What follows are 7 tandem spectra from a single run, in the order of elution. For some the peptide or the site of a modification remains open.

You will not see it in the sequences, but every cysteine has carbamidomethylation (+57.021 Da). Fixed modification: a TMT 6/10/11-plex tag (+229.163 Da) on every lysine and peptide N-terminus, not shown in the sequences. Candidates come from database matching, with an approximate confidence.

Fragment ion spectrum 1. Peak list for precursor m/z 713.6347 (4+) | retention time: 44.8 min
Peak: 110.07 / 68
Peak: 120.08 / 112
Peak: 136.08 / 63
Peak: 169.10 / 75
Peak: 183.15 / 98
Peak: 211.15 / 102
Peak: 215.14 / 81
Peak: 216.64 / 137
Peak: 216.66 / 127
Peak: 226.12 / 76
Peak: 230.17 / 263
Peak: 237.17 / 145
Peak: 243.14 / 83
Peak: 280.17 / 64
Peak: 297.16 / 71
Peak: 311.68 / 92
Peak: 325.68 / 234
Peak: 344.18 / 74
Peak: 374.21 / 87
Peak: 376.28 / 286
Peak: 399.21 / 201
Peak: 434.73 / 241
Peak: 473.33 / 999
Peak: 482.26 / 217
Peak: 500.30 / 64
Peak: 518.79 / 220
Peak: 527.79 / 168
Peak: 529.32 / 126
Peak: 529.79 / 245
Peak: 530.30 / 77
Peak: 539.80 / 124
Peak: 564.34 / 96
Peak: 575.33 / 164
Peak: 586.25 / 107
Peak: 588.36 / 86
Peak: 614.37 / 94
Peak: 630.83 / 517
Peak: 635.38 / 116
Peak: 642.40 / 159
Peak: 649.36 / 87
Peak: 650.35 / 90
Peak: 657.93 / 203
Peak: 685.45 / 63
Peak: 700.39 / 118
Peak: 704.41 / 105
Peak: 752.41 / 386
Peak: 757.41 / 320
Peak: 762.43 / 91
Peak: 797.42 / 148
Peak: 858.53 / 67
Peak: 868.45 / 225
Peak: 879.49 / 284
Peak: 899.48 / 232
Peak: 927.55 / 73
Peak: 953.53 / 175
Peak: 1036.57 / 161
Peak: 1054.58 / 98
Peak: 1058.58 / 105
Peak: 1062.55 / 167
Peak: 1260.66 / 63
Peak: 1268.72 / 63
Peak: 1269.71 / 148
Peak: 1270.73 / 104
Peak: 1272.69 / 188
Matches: {"IQNDGPVTIELESPAPGAASSDPK": "very likely, 90%"}
Cleavage: one end was not made by the enzyme
What each peak is:
* 376.28 = y1
* 473.33 = y2
* 237.17 = y2++
* 588.36 = y3
* 762.43 = y5
* 1058.58 = y9
* 529.79 = y9++
* 899.48 = y16++
* 700.39 = b4
* 757.41 = b5
* 953.53 = b7
* 1054.58 = b8
* 1036.57 = b8-H2O
* 226.12 = internal APG
* 297.16 = internal APGA
* 344.18 = internal TIE
* 230.17 = cleaved tag

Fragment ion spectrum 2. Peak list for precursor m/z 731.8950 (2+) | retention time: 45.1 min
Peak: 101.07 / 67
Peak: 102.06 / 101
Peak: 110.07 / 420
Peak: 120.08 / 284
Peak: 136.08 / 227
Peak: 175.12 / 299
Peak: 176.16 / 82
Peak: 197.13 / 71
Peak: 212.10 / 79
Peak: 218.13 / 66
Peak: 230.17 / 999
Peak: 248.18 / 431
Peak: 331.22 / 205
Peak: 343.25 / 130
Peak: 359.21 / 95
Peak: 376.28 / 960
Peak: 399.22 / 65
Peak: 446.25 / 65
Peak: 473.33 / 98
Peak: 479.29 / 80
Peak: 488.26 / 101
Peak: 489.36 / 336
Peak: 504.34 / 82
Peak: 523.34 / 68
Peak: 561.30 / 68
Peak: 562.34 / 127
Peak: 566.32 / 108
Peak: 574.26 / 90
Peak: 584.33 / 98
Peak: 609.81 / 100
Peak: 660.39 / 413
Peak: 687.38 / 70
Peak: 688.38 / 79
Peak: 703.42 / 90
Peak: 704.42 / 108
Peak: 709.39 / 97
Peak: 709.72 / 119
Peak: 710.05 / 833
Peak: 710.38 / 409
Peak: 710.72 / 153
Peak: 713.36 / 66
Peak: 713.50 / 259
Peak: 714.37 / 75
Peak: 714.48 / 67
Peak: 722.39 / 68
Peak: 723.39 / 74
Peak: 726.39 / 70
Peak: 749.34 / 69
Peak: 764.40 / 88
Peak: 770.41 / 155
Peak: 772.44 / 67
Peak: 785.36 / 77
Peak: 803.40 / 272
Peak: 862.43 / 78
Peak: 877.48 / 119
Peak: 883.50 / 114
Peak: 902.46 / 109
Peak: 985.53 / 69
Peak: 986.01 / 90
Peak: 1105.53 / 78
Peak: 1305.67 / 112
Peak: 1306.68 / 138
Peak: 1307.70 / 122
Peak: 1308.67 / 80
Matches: {"EELSN[Deamidated]VLAAMR": "near certain, 99%"}
What each peak is:
* 175.12 = y1
* 660.39 = y6
* 862.43 = y8
* 359.21 = b1
* 488.26 = b2
* 803.40 = b5
* 902.46 = b6
* 331.22 = a1
* 723.39 = precursor-NH3++
* 102.06 = imm E
* 230.17 = cleaved tag

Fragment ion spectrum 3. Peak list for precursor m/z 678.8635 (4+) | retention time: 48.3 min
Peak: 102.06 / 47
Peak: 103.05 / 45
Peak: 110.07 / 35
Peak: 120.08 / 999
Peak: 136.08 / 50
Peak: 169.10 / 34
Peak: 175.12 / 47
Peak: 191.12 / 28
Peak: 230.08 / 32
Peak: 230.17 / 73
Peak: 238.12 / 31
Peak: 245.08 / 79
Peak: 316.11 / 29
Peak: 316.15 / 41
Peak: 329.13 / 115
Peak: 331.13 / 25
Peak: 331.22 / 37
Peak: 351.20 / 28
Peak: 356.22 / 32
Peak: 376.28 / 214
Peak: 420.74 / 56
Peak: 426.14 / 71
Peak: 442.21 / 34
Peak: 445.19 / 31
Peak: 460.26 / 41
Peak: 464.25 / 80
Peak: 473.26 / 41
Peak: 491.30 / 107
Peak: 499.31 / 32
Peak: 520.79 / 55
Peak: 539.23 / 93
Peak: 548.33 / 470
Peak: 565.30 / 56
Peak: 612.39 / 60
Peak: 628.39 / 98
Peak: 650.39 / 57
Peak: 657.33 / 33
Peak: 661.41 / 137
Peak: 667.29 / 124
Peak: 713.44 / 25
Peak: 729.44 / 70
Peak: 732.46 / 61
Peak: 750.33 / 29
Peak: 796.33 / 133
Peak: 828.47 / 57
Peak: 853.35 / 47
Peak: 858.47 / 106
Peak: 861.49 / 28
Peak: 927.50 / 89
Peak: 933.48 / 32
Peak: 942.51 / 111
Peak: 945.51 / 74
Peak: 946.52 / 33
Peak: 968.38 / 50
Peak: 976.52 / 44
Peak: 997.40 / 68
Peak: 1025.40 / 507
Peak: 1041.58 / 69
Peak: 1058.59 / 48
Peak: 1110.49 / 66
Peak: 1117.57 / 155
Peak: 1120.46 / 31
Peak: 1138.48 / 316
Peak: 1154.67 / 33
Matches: {"PATITDNVIPACLPSPNYVVADR": "very likely, 90%"}
From protein: Plasminogen (Plg, Q01177)
Protein's organism: Rattus norvegicus
What each peak is:
* 175.12 = y1
* 460.26 = y4
* 933.48 = y8
* 1117.57 = y10
* 499.31 = b3
* 612.39 = b4
* 713.44 = b5
* 828.47 = b6
* 942.51 = b7
* 1041.58 = b8
* 1154.67 = b9
* 136.08 = imm Y
* 230.17 = cleaved tag

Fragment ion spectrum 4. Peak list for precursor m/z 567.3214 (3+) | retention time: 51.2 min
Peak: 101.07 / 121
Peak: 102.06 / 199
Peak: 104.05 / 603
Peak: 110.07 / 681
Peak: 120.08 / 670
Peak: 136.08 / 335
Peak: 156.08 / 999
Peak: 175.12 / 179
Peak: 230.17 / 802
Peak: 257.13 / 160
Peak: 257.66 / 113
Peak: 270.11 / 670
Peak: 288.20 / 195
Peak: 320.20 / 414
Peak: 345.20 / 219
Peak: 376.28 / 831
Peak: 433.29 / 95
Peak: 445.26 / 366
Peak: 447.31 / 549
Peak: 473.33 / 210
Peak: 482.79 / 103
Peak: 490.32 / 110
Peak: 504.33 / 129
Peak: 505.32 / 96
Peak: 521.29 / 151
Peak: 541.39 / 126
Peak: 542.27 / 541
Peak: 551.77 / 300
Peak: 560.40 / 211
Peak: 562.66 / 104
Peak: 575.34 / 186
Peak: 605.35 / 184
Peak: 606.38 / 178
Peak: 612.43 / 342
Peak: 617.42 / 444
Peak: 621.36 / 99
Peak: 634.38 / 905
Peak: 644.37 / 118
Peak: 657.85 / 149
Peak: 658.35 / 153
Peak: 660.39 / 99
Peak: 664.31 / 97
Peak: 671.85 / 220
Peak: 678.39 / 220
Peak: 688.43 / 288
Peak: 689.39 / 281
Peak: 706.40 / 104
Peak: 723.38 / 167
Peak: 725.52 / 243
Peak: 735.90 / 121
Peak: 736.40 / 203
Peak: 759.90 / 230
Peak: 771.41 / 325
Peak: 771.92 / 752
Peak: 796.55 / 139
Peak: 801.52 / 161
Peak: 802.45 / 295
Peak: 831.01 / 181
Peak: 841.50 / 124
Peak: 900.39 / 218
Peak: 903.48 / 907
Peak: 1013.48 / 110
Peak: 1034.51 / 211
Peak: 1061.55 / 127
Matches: {"DFIMPLDLGAK plus a sodium ion in place of a proton (+21.982 Da), site not determined": "very likely, 90%"}
From protein: D-2-hydroxyglutarate dehydrogenase, mitochondrial (D2hgdh, P84850)
Protein's organism: Rattus norvegicus
What each peak is:
* 376.28 = y1
* 447.31 = y2
* 504.33 = y3
* 617.42 = y4
* 482.79 = y7++
* 678.39 = y10++
* 345.20 = b1
* 605.35 = b3
* 736.40 = b4
* 104.05 = imm M
* 120.08 = imm F
* 230.17 = cleaved tag

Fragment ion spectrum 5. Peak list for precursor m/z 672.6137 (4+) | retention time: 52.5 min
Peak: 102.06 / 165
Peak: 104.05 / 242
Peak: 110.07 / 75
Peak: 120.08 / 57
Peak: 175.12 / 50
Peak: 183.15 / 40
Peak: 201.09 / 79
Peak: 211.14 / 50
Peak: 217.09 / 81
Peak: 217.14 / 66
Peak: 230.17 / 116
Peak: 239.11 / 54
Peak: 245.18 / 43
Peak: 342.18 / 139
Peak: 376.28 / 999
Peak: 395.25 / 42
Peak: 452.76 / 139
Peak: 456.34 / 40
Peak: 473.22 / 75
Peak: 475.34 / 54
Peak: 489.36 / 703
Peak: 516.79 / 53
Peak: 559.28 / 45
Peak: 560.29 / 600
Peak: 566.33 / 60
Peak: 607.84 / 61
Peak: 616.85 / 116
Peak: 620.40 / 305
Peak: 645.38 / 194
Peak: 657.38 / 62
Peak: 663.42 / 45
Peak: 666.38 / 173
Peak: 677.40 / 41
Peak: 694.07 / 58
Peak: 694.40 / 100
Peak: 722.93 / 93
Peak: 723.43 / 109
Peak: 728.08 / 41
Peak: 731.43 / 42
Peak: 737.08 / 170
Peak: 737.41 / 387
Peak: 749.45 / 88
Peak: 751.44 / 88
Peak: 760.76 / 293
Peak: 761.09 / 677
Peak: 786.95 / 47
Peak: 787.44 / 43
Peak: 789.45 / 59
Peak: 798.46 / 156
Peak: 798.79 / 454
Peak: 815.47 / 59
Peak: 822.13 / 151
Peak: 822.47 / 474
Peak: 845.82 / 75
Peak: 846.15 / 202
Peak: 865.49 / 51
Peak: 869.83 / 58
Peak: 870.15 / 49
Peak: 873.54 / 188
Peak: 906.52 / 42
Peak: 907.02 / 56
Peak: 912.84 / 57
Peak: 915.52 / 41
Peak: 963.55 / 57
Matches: not identified

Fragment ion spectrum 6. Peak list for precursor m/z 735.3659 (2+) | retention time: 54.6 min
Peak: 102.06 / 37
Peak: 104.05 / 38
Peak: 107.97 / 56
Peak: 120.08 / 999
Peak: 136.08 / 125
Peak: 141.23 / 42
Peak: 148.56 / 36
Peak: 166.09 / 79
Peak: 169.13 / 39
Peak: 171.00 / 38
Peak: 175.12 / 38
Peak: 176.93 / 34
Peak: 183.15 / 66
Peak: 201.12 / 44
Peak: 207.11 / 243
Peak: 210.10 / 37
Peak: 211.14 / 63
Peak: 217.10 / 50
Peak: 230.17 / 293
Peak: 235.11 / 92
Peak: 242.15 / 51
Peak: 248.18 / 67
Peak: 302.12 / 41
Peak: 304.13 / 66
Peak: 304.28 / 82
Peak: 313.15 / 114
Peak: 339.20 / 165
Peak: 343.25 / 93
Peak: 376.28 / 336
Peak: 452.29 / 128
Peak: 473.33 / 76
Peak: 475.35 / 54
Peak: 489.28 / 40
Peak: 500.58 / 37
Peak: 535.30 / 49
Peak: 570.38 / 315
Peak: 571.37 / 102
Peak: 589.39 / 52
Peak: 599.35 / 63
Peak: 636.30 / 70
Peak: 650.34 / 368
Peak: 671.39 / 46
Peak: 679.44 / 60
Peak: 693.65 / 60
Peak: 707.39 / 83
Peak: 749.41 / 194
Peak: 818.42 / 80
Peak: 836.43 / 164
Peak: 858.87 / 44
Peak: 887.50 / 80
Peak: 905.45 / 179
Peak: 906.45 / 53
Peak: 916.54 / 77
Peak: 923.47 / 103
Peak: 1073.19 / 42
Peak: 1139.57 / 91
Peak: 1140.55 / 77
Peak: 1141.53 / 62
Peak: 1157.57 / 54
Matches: {"AAYDVSSFSFF": "near certain, 99%"}
From protein: Synaptobrevin homolog YKT6 (Ykt6, Q5EGY4)
Protein's organism: Rattus norvegicus
Cleavage: one end was not made by the enzyme
What each peak is:
* 166.09 = y1
* 313.15 = y2
* 535.30 = b3
* 650.34 = b4
* 749.41 = b5
* 836.43 = b6
* 923.47 = b7
* 1157.57 = b9
* 818.42 = b6-H2O
* 905.45 = b7-H2O
* 1139.57 = b9-H2O
* 207.11 = internal AY-CO
* 235.11 = internal AY
* 120.08 = imm F
* 136.08 = imm Y
* 230.17 = cleaved tag

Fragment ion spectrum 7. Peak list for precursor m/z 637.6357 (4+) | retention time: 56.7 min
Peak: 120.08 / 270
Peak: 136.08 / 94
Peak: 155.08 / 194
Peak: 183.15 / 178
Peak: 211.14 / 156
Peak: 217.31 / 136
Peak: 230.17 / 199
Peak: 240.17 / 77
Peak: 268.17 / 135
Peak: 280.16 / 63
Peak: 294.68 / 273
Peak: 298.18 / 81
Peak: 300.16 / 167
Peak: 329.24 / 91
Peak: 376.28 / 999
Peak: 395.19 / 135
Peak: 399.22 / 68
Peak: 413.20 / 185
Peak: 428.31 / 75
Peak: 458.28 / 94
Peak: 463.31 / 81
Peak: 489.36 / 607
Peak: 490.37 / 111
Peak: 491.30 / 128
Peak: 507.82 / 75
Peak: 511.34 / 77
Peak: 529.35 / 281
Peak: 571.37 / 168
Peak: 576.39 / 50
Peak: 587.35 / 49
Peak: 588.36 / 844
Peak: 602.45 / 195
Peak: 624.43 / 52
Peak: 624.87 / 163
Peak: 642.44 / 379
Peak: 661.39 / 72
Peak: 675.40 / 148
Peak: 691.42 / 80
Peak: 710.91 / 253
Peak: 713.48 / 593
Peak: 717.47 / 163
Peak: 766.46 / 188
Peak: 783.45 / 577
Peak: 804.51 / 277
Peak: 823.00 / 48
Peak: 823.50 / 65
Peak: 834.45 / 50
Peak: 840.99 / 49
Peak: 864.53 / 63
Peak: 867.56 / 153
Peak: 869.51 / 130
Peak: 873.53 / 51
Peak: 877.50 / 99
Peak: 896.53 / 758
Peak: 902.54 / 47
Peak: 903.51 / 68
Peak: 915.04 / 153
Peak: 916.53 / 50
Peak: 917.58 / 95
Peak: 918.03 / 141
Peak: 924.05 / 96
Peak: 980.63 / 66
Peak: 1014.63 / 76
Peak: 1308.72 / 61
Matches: no reliable match

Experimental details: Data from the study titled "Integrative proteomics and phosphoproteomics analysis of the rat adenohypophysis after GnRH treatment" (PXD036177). The biological material was derived from Rattus norvegicus. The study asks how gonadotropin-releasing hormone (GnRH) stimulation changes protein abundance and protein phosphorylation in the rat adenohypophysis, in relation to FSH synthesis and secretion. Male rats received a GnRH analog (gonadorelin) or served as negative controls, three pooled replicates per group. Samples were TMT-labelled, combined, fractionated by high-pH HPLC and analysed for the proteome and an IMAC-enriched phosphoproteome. Conditions of this sample: material: adenohypophysis; multiplexed conditions: negative control and GnRH (gonadorelin) treated. The proteins underwent trypsin digestion. The mass spectrometer used was Q Exactive HF, with HCD as the fragmentation method.